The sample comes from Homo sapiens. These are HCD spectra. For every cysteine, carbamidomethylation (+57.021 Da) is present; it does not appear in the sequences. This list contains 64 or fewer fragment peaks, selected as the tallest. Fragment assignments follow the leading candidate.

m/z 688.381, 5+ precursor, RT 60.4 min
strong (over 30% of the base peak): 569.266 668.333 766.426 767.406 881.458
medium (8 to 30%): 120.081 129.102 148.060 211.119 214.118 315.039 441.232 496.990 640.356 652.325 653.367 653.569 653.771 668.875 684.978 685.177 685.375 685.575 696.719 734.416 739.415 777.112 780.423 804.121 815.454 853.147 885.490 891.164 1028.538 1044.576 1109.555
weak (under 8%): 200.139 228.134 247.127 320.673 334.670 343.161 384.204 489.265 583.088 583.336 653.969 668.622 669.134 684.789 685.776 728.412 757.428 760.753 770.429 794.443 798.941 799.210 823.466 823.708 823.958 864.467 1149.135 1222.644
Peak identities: y1 148.060; y2 247.127; y4 489.265; y5 652.325; y6 780.423; y8 1028.538; y17++ 1044.576; y17+++ 696.719; y18+++ 739.415; y19+++ 777.112; y20+++ 815.454; y22+++ 891.164; b5 569.266; b6 668.333; b6++ 334.670; b7 767.406; b7++ 384.204; b8++ 441.232; b10 1109.555; b11 1222.644; b19+++ 728.412; b20++ 1149.135; b21+++ 804.121; b22+++ 853.147; y3-H2O 343.161; y14-NH3++ 885.490; b2-NH3 211.119; p-NH3^5 684.978; internal NL-CO 200.139; internal VN 214.118; internal NL 228.134; imm(F) 120.081; p-NH3^5 isotope 685.177; p-NH3^5 2nd isotope 685.375; p-NH3^5 3rd isotope 685.575
Proposed peptides:
#1 ARPEDVVNLDLKSTLRVLYNLFTKYKNVE (confidence 0.99)
Theoretical neutral mass: 3436.8718 Da | Explained intensity: 65% | Bonds covered: 17 of 28 | Protein's organism: Homo sapiens | Stretches of unproven order: A1-D5, S13-Y19, K26-N27